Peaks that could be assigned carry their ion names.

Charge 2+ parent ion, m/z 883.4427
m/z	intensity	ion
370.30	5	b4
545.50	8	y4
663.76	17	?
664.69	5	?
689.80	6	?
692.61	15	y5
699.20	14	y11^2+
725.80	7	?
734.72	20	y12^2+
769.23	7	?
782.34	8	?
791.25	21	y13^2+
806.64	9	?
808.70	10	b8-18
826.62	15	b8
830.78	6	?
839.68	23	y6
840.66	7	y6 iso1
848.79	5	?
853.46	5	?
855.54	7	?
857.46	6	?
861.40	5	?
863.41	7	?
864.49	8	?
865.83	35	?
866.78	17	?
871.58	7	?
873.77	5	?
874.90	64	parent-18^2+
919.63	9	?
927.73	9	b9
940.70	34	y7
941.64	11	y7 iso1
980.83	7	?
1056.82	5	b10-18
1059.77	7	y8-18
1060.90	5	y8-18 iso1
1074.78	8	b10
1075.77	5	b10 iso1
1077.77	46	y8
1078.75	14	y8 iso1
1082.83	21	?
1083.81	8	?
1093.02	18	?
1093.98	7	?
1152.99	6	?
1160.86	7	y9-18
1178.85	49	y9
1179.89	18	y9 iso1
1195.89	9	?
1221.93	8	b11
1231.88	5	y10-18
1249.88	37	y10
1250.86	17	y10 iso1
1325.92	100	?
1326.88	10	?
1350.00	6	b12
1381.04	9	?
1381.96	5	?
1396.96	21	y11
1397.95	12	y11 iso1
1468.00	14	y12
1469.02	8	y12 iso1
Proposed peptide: NALAFATHTFFQQNR
Estimated probability: 99%
Mods: none; Elemental formula: C80H116N24O22; Bond coverage: 11 of 14; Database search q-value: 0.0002; Precursor neutral mass: 1764.871 Da

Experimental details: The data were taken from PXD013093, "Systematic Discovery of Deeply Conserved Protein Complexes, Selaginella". Organism(s): Selaginella moellendorffii. Sample conditions: run type: fraction series; material: green tissue; extract: native protein extract, size exclusion chromatography; fraction: SEC fraction 23. Peptides were produced with trypsin as the protease. Spectrometer: Orbitrap Fusion Lumos. Fragment masses are of low resolution, good to about 0.5 m/z.